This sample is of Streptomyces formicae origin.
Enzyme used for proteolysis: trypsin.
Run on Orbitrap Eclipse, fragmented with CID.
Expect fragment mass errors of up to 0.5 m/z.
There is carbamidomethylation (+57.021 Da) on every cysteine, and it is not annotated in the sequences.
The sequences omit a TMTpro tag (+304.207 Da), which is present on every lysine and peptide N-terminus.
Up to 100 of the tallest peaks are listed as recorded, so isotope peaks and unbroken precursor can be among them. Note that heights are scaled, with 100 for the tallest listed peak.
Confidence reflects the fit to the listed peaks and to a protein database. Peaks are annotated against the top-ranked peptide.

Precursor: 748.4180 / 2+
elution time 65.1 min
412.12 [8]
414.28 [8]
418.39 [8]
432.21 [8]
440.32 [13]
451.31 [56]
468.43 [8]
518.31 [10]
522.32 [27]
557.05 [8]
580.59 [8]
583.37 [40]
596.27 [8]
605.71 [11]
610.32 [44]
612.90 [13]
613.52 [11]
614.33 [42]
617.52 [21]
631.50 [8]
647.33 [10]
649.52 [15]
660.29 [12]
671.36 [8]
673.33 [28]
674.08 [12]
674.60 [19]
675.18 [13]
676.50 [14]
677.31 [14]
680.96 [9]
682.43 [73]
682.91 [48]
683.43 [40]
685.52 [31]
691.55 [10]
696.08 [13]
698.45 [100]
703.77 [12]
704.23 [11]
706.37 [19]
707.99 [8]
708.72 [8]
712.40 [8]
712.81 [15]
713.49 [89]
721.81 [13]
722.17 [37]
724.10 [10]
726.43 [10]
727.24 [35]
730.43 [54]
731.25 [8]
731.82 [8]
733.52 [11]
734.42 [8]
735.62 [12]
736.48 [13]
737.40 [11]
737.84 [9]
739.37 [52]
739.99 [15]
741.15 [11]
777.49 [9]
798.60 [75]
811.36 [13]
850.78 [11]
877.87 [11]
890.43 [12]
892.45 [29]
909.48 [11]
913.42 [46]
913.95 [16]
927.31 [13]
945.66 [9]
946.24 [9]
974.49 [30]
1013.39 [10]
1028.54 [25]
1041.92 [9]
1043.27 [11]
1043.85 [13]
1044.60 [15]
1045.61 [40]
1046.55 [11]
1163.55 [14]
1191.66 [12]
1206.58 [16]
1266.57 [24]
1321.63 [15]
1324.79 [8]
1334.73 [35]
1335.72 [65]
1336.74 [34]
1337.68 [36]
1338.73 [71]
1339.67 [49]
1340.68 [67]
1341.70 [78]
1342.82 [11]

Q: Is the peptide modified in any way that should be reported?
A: No modifications to list.

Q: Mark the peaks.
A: y1+ +K at 451.31; y2+ +A at 522.32; y3+ +Y at 685.52; y4+ +L at 798.60; y5+ +D at 913.42; b1+ +Y at 468.43; b2+ +D at 583.37; b3+ +D at 698.45; b5+ +LY at 974.49; b6+ +A at 1045.61; a1+ at 440.32; y6+ or b6-NH3+ at 1028.54; parent-H2O++ at 739.37; b6+ M+1 at 1046.55

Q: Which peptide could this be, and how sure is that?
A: YDDLYAK
Certainty: 99%